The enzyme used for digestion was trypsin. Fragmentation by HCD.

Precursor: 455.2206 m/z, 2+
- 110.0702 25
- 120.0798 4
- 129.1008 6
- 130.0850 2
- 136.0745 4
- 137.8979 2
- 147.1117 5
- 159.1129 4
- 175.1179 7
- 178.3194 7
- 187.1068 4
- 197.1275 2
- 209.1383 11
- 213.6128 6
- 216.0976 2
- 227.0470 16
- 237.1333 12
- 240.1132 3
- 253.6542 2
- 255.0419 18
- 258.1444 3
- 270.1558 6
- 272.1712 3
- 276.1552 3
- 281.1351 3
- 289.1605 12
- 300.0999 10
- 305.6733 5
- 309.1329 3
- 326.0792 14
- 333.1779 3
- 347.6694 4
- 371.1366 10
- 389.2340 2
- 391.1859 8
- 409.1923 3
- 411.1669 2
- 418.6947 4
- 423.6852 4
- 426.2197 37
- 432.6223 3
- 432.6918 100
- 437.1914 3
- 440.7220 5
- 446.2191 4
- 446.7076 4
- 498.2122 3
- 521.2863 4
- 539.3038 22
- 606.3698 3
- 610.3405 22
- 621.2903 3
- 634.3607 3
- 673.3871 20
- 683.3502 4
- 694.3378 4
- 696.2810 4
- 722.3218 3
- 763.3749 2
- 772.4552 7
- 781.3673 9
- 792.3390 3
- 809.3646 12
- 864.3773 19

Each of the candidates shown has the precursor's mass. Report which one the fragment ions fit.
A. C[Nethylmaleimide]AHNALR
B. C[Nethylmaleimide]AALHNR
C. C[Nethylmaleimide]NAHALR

Chosen: B (C[Nethylmaleimide]AALHNR).

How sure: almost certain
Peak identities:
m/z 110.0702: immonium H
m/z 175.1179: y1
m/z 270.1558: y4(2+)
m/z 289.1605: y2
m/z 300.0999: b2
m/z 305.6733: y5(2+)
m/z 371.1366: b3
m/z 409.1923: y3-NH3
m/z 426.2197: y3
m/z 446.2191: p-H2O(2+)
m/z 446.7076: p-NH3(2+)
m/z 539.3038: y4
m/z 610.3405: y5